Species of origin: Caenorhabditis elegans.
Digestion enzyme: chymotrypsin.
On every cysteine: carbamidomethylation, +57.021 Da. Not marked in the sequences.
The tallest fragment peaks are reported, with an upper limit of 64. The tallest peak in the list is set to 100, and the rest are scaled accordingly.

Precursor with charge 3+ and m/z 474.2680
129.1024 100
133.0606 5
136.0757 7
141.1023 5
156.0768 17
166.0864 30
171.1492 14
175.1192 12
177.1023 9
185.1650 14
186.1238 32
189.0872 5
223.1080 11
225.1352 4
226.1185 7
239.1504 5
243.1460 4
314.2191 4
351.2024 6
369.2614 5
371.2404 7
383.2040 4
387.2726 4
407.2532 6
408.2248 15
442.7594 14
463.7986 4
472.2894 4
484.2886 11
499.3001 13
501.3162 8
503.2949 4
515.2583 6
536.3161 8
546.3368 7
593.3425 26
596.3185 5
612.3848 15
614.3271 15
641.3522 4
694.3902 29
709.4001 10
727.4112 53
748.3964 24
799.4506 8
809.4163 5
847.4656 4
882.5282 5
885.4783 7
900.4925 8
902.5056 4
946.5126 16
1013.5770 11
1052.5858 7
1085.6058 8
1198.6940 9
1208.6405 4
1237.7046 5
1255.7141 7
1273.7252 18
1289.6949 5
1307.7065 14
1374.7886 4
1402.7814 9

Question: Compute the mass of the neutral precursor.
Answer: Using (m/z − 1.00728) × 3, the mass is 1419.782 Da.

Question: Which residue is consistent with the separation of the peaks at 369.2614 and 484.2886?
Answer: The residue matching the gap of 115.0272 is aspartate (D), residue mass 115.0269.

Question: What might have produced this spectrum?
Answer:
- IVRDKDTGKGKGF (confidence 0.99)

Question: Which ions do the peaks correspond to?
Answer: 727.4112 [b6], 186.1238 [int. GK], 166.0864 [y1], 694.3902 [y7], 593.3425 [y6], 408.2248 [y4], 612.3848 [b5], 1307.7065 [y12], 185.1650 [a2], 499.3001 [int. VRDK], 484.2886 [b4], 223.1080 [y2], 1013.5770 [b9], 709.4001 [b6-H2O], 1198.6940 [b11], 536.3161 [y5], 1052.5858 [b10-H2O], 371.2404 [int. GKGK], 885.4783 [b8], 1255.7141 [b12], 515.2583 [int. RDKD], 351.2024 [y3], 1289.6949 [y12-H2O], 1237.7046 [b12-H2O], 369.2614 [b3], 809.4163 [y8], 243.1460 [int. GKG], 1208.6405 [y11], 314.2191 [int. KGK]

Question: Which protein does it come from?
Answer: RRM domain-containing protein (rbm-34, Q95QL3), residues 278 to 290.

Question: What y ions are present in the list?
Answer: y1, y2, y3, y4, y5, y6, y7, y8, y11 and y12.

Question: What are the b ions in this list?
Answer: b3, b4, b5, b6, b8, b9, b11 and b12.

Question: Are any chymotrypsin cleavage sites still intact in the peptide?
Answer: No, none.